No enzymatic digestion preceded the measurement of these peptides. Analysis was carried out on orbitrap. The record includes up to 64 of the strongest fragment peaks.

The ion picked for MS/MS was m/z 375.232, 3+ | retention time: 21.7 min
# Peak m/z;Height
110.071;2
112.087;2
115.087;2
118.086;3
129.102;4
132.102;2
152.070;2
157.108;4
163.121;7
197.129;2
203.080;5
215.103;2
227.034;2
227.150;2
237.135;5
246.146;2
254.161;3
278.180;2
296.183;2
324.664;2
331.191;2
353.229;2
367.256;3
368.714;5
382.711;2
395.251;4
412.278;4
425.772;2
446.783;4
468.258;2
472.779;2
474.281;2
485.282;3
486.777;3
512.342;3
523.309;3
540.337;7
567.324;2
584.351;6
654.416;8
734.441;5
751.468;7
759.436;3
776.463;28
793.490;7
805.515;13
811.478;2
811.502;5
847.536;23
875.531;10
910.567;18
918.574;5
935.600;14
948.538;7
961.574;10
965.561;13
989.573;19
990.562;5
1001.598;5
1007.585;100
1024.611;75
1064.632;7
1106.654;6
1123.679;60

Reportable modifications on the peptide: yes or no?
No reportable modification.

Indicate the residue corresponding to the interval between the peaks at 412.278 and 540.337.
They sit 128.059 apart, and that matches glutamine (Q) (residue mass 128.059).

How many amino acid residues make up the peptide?
Residue count: 9.

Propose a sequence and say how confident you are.
RRVQPRVNV (0.99)

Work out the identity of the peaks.
1123.679 = prec, 776.463 = b6-NH3, 989.573 = b8-NH3, 875.531 = b7-NH3, 793.490 = b6, 540.337 = b4, 584.351 = y5, 412.278 = b3, 446.783 = b7++, 395.251 = b3-NH3, 157.108 = b2++, 118.086 = y1, 523.309 = b4-NH3, 512.342 = a4, 811.478 = y7, 567.324 = y5-NH3, 215.103 = y2-NH3, 296.183 = b2-NH3, 112.087 = R-NH3 immonium

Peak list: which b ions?
b2, b3, b4, b6 and b7.

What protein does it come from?
HLA class II histocompatibility antigen, DP beta 1 chain (HLA-DPB1, P04440), residues 120 to 128.

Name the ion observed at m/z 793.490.
The annotation at m/z 793.490 is b6, which stands for the first 6 residues (RRVQPR), charge 1+.